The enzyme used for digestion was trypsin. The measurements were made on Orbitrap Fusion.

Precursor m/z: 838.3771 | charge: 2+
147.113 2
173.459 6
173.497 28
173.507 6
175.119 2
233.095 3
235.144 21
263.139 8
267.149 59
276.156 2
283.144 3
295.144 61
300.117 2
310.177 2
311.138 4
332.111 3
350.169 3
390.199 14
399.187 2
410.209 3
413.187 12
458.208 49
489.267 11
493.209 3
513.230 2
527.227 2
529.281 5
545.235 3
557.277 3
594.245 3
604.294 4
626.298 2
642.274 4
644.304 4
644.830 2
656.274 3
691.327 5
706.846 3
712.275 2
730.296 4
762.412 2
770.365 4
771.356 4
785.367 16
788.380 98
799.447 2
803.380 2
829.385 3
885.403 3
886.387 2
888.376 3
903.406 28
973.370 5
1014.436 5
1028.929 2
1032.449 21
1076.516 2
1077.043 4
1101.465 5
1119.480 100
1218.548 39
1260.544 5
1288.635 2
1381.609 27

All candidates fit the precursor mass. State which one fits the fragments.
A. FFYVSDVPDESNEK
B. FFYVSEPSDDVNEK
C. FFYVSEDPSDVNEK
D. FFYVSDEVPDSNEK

It's C: FFYVSEDPSDVNEK.

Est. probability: 99%
Matched peaks:
- 1119.480: y10+
- 788.380: y7+
- 295.144: b2+
- 267.149: a2+
- 458.208: b3+
- 1218.548: y11+
- 903.406: y8+
- 1381.609: y12+
- 235.144: internal-YV-CO
- 1032.449: y9+
- 390.199: y3+
- 489.267: y4+
- 263.139: internal-YV
- 529.281: a4+
- 691.327: y6+
- 1101.465: y10-H2O+
- 1014.436: y9-H2O+
- 311.138: internal-FY
- 771.356: y7-NH3+
- 642.274: internal-PSDVNE
- 770.365: y7-H2O+
- 604.294: y5+
- 644.304: b5+
- 332.111: internal-SED
- 888.376: b7+
- 557.277: b4+
- 410.209: internal-FYV
- 283.144: internal-FY-CO
- 350.169: internal-YVS
- 885.403: y8-H2O+
- 276.156: y2+
- 399.187: internal-PSDV
- 300.117: internal-DPS
- 886.387: y8-NH3+
- 147.113: y1+
- 626.298: b5-H2O+
- 513.230: internal-PSDVN